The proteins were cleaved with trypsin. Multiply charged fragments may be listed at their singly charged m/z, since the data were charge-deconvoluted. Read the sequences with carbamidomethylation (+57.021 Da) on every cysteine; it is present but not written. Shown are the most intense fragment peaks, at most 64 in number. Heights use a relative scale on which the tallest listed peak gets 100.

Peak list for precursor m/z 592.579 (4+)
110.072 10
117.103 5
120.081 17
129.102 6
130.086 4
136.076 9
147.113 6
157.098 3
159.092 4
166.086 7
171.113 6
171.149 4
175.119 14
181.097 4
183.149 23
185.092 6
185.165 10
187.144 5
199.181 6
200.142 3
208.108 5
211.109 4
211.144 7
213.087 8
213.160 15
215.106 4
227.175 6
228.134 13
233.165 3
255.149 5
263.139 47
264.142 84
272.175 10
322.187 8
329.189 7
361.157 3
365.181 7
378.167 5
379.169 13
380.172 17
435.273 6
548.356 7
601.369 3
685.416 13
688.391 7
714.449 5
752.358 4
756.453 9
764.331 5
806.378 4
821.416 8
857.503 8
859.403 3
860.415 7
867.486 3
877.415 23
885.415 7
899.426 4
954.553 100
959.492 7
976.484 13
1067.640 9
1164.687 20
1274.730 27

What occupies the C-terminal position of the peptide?
Arginine, symbol R.

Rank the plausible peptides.
GPHNETIGAVVQPLPTAHLIFR
Estimated confidence: high, 99%
Alternatives: none in contention

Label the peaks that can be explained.
y1 at 175.12, y2 at 322.19, y3 at 435.27, y4 at 548.36, y5 at 685.42, y6 at 756.45, y7 at 857.50, y8 at 954.55, y9 at 1067.64, y10 at 1164.69, b8 at 806.38, b9 at 877.42, b10 at 976.48, y11-H2O at 1274.73, b9-H2O at 859.40, a3 at 264.14, IG internal at 171.11, PL-CO internal at 183.15, LI-CO internal at 199.18, VQ-CO internal at 200.14, PL internal at 211.14, LI internal at 227.18, VQ internal at 228.13, imm H at 110.07, imm F at 120.08

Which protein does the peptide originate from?
Oxysterol-binding protein (LOC118280987, A0A9R0F2M0, Spodoptera frugiperda), residues 231 to 252; it is shared, with other genes numbering 1.